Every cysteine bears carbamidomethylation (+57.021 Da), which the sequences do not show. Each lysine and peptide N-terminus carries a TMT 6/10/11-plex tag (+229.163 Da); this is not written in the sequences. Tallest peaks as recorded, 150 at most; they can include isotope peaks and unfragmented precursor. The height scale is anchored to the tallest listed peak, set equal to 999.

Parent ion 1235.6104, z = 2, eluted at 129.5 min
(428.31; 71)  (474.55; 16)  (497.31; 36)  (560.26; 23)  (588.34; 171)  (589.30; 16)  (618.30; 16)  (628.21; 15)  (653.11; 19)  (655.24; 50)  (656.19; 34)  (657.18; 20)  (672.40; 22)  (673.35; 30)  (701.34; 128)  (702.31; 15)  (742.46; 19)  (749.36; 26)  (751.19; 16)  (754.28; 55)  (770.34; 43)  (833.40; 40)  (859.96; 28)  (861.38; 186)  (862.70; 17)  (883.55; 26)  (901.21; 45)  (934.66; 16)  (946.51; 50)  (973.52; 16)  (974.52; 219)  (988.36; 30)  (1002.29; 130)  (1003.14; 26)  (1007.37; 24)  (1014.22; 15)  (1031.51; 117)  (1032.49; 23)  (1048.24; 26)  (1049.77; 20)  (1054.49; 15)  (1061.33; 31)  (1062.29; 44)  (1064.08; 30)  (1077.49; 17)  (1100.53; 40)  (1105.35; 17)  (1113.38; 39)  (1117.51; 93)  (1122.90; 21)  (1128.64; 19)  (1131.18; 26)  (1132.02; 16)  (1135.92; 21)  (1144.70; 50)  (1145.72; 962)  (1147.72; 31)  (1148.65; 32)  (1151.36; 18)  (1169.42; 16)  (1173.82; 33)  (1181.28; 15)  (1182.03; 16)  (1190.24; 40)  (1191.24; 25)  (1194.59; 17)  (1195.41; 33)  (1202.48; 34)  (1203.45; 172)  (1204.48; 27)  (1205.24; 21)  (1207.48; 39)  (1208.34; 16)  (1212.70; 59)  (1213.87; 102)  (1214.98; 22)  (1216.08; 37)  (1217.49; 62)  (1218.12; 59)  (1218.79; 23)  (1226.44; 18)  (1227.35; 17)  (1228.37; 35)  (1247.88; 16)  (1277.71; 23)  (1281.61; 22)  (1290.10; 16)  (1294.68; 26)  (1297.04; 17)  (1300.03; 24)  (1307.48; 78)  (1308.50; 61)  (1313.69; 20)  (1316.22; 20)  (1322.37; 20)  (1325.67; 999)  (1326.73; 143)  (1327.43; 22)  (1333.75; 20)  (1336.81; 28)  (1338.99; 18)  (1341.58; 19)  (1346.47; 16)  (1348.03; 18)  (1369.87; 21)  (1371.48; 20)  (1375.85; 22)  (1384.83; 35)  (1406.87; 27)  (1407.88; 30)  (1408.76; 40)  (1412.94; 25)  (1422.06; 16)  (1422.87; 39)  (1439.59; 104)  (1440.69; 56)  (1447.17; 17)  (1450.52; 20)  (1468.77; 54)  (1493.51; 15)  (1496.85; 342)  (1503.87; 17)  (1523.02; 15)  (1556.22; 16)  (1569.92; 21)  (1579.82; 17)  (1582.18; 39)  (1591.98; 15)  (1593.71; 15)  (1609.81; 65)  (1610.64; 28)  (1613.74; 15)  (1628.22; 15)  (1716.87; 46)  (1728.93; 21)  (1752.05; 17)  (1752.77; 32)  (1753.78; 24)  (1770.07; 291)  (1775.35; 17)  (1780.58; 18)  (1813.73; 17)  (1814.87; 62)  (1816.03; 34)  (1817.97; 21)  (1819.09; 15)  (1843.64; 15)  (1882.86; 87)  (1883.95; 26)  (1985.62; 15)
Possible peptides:
* VVCICLGNPPETFTWEYR: 0.99
PTMs: only the fixed ones
Calculated mass: 2469.2024 Da
Bonds covered: 11 of 17
From protein: Bleomycin hydrolase (Blmh, Q8R016)
Organism: Mus musculus
Precursor neutral mass: 2469.206 Da
Peak identities:
- b2, 428.31
- a3, 560.26
- b3, 588.34
- b3 iso1, 589.30
- a4, 673.35
- b4, 701.34
- b4 iso1, 702.31
- y5, 754.28
- a5, 833.40
- b5, 861.38
- a6, 946.51
- b6, 974.52
- y7, 1002.29
- y7 iso1, 1003.14
- b7, 1031.51
- b7 iso1, 1032.49
- a8, 1117.51
- b8, 1145.72
- y10, 1325.67
- y10 iso1, 1326.73
- y11, 1439.59
- y11 iso1, 1440.69
- b11, 1468.77
- y12, 1496.85
- b12, 1569.92
- y13, 1609.81
- y13 iso1, 1610.64
- b13, 1716.87
- y14-17, 1752.77
- y14-17 iso1, 1753.78
- y14, 1770.07
- b14, 1817.97
- b14 iso1, 1819.09
- y15, 1882.86
- y15 iso1, 1883.95

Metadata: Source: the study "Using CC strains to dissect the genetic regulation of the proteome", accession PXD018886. Source organism: Mus musculus. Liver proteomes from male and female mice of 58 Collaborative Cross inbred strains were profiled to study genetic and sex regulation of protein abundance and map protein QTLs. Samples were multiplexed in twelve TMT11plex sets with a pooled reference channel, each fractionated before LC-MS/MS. Experimental condition: material: liver; strain: Collaborative Cross inbred strains (mixed); mixed: 10 Collaborative Cross mice of both sexes plus pooled reference channel. The proteins were cleaved with trypsin. Data were collected with CID fragmentation on Orbitrap Fusion Lumos. Fragment tolerance: 0.5 m/z.